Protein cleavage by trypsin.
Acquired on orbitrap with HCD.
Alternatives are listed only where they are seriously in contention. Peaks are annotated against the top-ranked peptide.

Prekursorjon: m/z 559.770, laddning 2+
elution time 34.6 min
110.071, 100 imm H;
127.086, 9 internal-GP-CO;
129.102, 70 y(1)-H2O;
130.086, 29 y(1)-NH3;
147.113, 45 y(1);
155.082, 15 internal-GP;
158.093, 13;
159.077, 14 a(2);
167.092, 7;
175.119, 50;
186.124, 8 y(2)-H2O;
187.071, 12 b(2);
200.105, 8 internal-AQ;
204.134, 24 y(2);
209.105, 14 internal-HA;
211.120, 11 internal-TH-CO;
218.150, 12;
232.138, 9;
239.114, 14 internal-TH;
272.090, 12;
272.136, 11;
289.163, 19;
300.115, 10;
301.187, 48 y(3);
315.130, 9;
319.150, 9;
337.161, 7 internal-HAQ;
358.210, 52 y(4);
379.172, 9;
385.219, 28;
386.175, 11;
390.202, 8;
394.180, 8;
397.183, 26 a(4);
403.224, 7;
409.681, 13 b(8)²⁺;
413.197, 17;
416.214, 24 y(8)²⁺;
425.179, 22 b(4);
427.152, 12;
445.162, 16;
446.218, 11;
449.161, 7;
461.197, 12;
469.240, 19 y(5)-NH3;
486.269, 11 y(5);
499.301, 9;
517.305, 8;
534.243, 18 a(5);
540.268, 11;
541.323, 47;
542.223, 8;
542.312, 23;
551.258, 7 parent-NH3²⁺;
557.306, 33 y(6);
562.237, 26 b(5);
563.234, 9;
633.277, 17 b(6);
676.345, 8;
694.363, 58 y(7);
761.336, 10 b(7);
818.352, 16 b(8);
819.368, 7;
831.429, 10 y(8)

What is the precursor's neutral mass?
M = (m/z − 1.00728) × 2 = 1117.525 Da.

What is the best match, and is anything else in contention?
- ADTHHAQGPGK | 0.99